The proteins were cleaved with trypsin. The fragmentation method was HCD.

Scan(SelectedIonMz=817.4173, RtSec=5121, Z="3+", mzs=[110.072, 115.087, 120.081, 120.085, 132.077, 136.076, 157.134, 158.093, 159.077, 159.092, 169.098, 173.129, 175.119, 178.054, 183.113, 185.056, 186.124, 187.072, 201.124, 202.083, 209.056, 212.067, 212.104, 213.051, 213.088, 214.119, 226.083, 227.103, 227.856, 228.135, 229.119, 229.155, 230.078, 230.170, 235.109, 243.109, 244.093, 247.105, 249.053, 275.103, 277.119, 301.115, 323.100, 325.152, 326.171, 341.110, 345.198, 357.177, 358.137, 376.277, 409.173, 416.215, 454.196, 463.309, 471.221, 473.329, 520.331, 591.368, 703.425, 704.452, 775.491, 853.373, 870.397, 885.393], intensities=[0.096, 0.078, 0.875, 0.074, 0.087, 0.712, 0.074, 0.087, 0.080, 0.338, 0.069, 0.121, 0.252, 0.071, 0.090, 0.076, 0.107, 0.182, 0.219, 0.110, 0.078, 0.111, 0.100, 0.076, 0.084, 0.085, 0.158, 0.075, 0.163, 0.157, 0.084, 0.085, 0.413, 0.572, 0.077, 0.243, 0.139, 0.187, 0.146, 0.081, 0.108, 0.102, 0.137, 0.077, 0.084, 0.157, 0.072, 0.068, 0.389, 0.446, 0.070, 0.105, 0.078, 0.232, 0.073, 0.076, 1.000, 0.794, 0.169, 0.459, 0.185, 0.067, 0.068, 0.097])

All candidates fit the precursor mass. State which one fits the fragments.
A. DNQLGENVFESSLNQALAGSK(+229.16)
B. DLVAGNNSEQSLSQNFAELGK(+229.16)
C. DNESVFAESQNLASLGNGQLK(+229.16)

Choose A, DNQLGENVFESSLNQALAGSK(+229.16). Matches (b and y ions) = 10 for A, 2 for B and 2 for C.

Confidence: secure, 99%
Assignments:
120.081  immonium F
159.077  int GE-CO
173.129  int SL-CO
183.113  int SL-H2O
186.124  int NV-CO
187.072  int GE
201.124  int SL
202.083  a2+
212.067  b2-H2O+
213.051  b2-NH3+
214.119  int NV
226.083  int EN-H2O
228.135  int LN
230.078  b2+
230.170  whole tag
243.109  int NQ
244.093  int EN
277.119  int FE
301.115  int GEN
341.110  b3-NH3+
358.137  b3+
376.277  y1+
454.196  b4-NH3+
463.309  y2+
471.221  b4+
520.331  y3+
591.368  y4+
704.452  y5+
775.491  y6+
853.373  b8-NH3+
870.397  b8+